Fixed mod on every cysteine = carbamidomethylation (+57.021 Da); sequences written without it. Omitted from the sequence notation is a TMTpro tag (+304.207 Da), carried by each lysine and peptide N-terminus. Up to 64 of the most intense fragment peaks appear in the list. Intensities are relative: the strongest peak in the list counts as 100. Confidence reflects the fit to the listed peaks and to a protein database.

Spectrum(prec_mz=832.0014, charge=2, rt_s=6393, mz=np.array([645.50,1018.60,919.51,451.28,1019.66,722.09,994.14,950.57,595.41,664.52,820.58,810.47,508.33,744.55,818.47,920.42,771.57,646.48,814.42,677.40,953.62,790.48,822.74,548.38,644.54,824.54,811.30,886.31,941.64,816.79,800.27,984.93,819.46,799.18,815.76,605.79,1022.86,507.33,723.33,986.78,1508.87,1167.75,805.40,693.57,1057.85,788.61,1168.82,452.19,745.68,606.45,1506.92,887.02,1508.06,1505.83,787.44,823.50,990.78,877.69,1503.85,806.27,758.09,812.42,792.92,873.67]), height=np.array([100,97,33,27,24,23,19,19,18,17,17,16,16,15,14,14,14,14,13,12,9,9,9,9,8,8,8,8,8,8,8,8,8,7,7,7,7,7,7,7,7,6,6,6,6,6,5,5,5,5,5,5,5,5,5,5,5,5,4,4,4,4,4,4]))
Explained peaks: y1 = 451.28 | y2 = 548.38 | y3 = 645.50 | y4 = 744.55 | y5 = 873.67 | y6 = 986.78 | b2 = 507.33 | b3 = 606.45 | b4 = 677.40 | b5 = 790.48 | b6 = 919.51 | b7 = 1018.60 | y1 13C = 452.19 | y3 13C = 646.48 | y4 13C = 745.68 | b6 13C = 920.42 | b7 13C = 1019.66
Top candidate: SDVALEVPPK (confidence 0.99)
Modified residues: only the fixed ones | Chemical formula: C63[13C]14H129N13[15N]4O22 | Calculated mass: 1661.9849 Da | Error: +2.0 ppm | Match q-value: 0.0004 | Protein: Lymphoid-specific helicase (HELLS, Q9NRZ9) | Organism: Homo sapiens | Precursor neutral mass: 1661.988 Da | Residues the ladder does not order: S1-D2

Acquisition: Sample: Homo sapiens. Conditions of this sample: strain: HEK293A; material: cells; extract: streptavidin pulldown of biotinylated proteins; multiplexed conditions: Galphaq(Q209L)-TurboID, Galphaq(wild type)-TurboID, TurboID-CaaX control. Enzymatic digestion was performed using trypsin. Peptides were fragmented with CID and the spectra were recorded on Orbitrap Fusion. Fragment masses are of low resolution, good to about 0.5 m/z.